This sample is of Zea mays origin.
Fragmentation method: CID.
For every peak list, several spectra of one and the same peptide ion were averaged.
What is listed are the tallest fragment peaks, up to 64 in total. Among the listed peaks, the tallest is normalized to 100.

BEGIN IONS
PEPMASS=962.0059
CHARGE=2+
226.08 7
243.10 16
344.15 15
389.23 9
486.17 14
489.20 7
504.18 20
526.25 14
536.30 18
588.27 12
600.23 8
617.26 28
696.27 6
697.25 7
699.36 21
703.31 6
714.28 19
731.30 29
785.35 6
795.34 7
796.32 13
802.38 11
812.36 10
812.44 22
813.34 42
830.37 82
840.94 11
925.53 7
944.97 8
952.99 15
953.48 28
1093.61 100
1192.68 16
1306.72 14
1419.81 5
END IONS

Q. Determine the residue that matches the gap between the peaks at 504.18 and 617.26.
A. They sit 113.08 apart, and that matches leucine or isoleucine (L/I) (residue mass 113.08).

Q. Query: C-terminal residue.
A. Lysine, symbol K.

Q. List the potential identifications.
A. NQTC[Carbamidomethyl]LNVPAILYFLEK
P(correct): 99%

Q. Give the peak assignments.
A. b2-NH3 226.08, b2 243.10, b3 344.15, y3 389.23, b4-H2O 486.17, internal TC[Carbamidomethyl]LN 489.20, b4 504.18, y4 536.30, b5-NH3 600.23, b5 617.26, y5 699.36, a6 703.31, b6-NH3 714.28, b6 731.30, a7 802.38, b7-H2O 812.36, y6 812.44, b7-NH3 813.34, b7 830.37, y14²⁺ 840.94, y7 925.53, p-H2O²⁺ 952.99, p-NH3²⁺ 953.48, y9 1093.61, y10 1192.68, y11 1306.72, y12 1419.81

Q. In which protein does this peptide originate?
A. Small ribosomal subunit protein bS16c (rps16, P27723), residues 44 to 59.

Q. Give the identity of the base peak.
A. At m/z 1093.61: y9, corresponding to the last 9 residues (PAILYFLEK), charge 1+.

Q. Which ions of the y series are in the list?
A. y3, y4, y5, y6, y7, y9, y10, y11, y12 and y14.